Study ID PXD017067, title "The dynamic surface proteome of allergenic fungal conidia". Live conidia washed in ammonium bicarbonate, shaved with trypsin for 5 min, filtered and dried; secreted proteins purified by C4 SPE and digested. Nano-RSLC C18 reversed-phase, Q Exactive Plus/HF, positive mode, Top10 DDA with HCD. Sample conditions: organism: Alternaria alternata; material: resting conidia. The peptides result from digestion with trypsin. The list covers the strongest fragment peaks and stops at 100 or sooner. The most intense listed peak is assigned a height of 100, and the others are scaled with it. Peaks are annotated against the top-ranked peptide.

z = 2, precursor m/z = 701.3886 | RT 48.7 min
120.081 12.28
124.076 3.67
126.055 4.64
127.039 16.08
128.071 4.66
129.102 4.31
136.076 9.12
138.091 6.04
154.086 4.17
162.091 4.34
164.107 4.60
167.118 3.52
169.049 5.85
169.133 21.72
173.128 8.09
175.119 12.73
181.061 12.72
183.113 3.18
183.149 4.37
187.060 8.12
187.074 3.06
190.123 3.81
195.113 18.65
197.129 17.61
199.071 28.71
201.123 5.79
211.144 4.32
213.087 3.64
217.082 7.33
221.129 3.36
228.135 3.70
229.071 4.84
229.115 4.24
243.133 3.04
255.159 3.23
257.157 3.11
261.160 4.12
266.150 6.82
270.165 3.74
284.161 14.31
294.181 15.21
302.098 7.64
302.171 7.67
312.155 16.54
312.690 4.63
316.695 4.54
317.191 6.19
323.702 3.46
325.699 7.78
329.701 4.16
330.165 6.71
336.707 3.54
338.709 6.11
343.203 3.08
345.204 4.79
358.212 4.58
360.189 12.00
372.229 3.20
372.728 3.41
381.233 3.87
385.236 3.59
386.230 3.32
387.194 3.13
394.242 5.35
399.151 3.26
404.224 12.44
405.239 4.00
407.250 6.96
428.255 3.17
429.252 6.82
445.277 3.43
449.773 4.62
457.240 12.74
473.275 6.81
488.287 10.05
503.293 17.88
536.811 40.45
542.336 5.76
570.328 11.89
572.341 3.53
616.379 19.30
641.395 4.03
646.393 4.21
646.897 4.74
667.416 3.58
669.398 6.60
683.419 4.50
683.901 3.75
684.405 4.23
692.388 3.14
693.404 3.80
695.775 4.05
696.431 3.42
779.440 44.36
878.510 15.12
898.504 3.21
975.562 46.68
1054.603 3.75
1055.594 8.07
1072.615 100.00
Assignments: 136.076 (immonium Y), 167.118 (int. PP-CO), 169.133 (int. PV-CO), 173.128 (int. SL-CO), 175.119 (y1), 183.113 (int. SL-H2O), 183.149 (int. LP-CO), 195.113 (int. PP), 197.129 (int. PV), 199.071 (b2-H2O), 201.123 (int. SL), 211.144 (int. LP), 217.082 (b2), 294.181 (int. PPV), 302.171 (a3), 312.155 (b3-H2O), 317.191 (y3), 330.165 (b3), 360.189 (int. PVY), 387.194 (y4-NH3), 404.224 (y4), 473.275 (int. PVYI), 488.287 (y9²⁺), 503.293 (y5), 536.811 (y10²⁺), 570.328 (int. PPVYI), 572.341 (int. PVYIV), 616.379 (y6), 669.398 (int. PPVYIV), 692.388 (parent-H2O²⁺), 779.440 (y7), 878.510 (y8), 975.562 (y9), 1054.603 (y10-H2O), 1055.594 (y10-NH3), 1072.615 (y10)
Proposed peptides:
#1 (ac)-SSLPPVYIVSAAR, 0.99
Formula: C64H104N16O19
Error: -2.7 ppm
Matched intensity: 63%
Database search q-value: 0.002
Order taken from the database: S1-S2